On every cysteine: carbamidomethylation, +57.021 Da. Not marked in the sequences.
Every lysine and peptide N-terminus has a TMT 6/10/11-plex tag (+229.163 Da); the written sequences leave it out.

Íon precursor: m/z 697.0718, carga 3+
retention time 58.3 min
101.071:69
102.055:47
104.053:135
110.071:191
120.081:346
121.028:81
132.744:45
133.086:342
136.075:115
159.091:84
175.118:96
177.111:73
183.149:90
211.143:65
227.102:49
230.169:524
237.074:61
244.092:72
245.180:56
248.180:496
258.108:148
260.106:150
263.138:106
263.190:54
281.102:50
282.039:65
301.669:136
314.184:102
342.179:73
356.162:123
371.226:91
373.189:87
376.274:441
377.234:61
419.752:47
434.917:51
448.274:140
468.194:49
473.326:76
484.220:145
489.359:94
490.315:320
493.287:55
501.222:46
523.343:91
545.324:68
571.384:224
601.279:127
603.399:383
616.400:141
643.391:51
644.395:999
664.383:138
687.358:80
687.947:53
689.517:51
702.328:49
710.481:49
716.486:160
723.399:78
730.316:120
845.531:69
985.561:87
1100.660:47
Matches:
  FAPVPPFMQEILNK [0.99]
Error: +4.2 ppm
Bonds covered: 10 of 13
Protein's organism: Oceanidesulfovibrio marinus
Neutral mass: 2088.194 Da
Peak labels:
ion	m/z
Imm-Q	101.071
Imm-E	102.055
Imm-M	104.053
Imm-F	120.081
whole tag	230.169
int PPF	342.179
y1+	376.274
b1+	377.234
b2+	448.274
y2+	490.315
b3+	545.324
int PPFMQ	601.279
y3+	603.399
a4+	616.400
b4+	644.395
y4+	716.486
y10++	723.399
int PPFMQE	730.316
y5+	845.531
b7+	985.561

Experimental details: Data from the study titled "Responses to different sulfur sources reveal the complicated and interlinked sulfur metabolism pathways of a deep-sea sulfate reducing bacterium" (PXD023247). The specimen is from Oceanidesulfovibrio marinus. Sample details: run type: fraction series; strain: CS1; material: cells. Peptides were generated by digestion with trypsin. For these measurements the instrument was Q Exactive Plus and fragmentation was done by HCD.